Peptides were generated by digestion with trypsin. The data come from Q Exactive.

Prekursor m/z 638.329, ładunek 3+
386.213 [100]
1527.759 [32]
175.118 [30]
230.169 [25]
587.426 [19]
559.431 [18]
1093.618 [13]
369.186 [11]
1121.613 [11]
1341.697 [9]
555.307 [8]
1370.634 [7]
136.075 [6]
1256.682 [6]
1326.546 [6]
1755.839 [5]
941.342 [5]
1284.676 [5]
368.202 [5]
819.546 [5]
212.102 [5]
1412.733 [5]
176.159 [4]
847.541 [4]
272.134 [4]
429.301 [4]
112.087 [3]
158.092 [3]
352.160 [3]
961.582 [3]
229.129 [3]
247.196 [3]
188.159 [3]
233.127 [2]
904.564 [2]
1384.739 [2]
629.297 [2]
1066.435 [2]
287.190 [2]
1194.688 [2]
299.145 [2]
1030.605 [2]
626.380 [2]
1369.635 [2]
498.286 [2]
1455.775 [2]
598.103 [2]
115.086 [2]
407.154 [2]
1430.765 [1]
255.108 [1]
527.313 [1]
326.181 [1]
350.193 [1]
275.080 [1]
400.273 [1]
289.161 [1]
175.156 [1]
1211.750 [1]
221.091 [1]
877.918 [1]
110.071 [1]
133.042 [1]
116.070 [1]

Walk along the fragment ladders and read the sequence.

The precursor is at m/z 638.329, its charge is 3+, and its neutral mass is 1911.965 Da.

In the y series, reading runs from the C-terminus and begins at water plus a proton (19.018):
y1 175.118: +156.100 = R
y2 289.161: +114.043 = N
y3 386.213: +97.052 = P
y? 629.297: +243.084 = a gap, perhaps D + Q, or E + N, or G + W
y? 1066.435: +437.138 = an open gap
y? 1326.546: +260.111 = a gap, perhaps L/I + M(+15.99), or P + Y
What is left from the last y ion to MH+: 586.43 = K(+229.16) with the terminal +229.16

Here is the b series, read from the N-terminus and starting from a proton (1.007):
b1 587.426: +586.419 = K(+229.16) with the terminal +229.16
b3 847.541: +260.115 = a gap, perhaps L/I + M(+15.99), or P + Y
b4 904.564: +57.023 = G
b5 961.582: +57.018 = G
b6 1121.613: +160.031 = C(+57.02)
b7 1284.676: +163.063 = Y
b8 1341.697: +57.021 = G
b9 1412.733: +71.036 = A
b10 1527.759: +115.026 = D
The gap from the last b ion to the whole peptide (MH+, less water) is 367.20, which corresponds to an open gap

Sequence with mass gaps: (tmt)-K(tmt)[gap 260.115]GGC(cam)YGADPNR.

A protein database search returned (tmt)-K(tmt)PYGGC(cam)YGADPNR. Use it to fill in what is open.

The gap of 260.115 is PY, calculated 260.116.
The peptide's calculated mass is 1911.967 Da.

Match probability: 99%
Matched peaks: y3 (386.213); b10 (1527.759); y1 (175.118); tag ion (230.169); b1 (587.426); a1 (559.431); a6 (1093.618); y3-NH3 (369.186); b6 (1121.613); b8 (1341.697); immonium Y (136.075); a7 (1256.682); y12 (1326.546); b7 (1284.676); y3-H2O (368.202); a3 (819.546); internal PN (212.102); b9 (1412.733); b3 (847.541); y2-NH3 (272.134); immonium R-NH3 (112.087); y1-NH3 (158.092); b5 (961.582); b4 (904.564); a9 (1384.739); y6 (629.297); y10 (1066.435); internal YGAD (407.154); internal GGC(cam) (275.080); y2 (289.161); internal YG (221.091); immonium C(cam) (133.042)